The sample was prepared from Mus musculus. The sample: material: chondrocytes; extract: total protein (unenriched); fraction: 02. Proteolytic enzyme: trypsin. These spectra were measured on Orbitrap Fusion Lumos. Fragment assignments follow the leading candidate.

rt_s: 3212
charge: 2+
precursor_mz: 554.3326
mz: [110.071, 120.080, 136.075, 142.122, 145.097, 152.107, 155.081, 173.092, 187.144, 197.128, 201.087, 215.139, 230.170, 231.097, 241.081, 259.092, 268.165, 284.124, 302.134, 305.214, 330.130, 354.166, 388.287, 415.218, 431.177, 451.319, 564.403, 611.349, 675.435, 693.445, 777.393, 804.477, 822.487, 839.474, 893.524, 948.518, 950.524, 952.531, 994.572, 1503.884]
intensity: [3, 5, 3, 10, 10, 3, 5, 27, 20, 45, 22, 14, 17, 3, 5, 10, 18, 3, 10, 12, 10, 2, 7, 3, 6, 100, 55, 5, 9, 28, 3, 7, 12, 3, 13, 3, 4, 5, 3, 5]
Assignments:
- 451.319: y1
- 564.403: y2
- 197.128: b2-H2O
- 693.445: y3
- 173.092: int(TA)
- 201.087: int(AE)
- 187.144: a2
- 268.165: b3-H2O
- 215.139: b2
- 893.524: y5
- 822.487: y4
- 305.214: whole tag
- 145.097: int(TA-CO)
- 302.134: int(TAE)
- 259.092: int(EE)
- 330.130: int(AEE)
- 675.435: y3-H2O
- 804.477: y4-H2O
- 431.177: int(TAEE)
- 155.081: int(TA-H2O)
- 241.081: int(EE-H2O)
- 231.097: int(EE-CO)
- 415.218: b4
- 994.572: y6
- 284.124: int(TAE-H2O)
Candidate: ITAEELK(+304.21)
Match probability: 0.70
Could also be: LTAEELK(+304.21) (confidence 0.25)